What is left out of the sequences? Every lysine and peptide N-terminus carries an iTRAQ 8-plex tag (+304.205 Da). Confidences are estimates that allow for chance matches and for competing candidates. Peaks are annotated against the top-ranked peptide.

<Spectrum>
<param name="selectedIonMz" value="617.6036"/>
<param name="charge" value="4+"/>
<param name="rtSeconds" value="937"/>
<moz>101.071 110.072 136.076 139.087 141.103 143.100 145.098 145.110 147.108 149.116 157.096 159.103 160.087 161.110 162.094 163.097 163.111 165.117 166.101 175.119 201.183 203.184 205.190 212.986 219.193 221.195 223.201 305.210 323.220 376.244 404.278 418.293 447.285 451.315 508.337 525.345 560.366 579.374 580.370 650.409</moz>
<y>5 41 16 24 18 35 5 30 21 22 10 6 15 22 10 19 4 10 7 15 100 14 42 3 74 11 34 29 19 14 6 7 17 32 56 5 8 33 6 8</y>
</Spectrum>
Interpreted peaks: 508.337 y2 | 579.374 y3 | 451.315 y1 | 305.210 whole tag | 447.285 b2 | 136.076 imm(Y) | 376.244 b1 | 650.409 y4 | 560.366 b3 | 525.345 b5 2+
Likeliest peptide: AALGKYESSGSGTAAGK, 0.99
Matched intensity: 26%
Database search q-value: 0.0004
From protein: Fructose-bisphosphate aldolase (A0A3Q1ERN4)
Residues: 338-354
Taxon: Acanthochromis polyacanthus
Observed mass: 2466.385 Da
Stretches of unproven order: G4-K5, Y6-T13

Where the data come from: The sample comes from Acanthochromis polyacanthus. Sample details: material: whole brain; time: juvenile, 5 weeks old; extract: protein, tryptic peptides, SCX fractionated; mixed channels: control and elevated CO2 (short-term, long-term, inter-generational) for sensitive and tolerant parental phenotypes. Protease: trypsin. Instrument for these spectra: Q Exactive HF.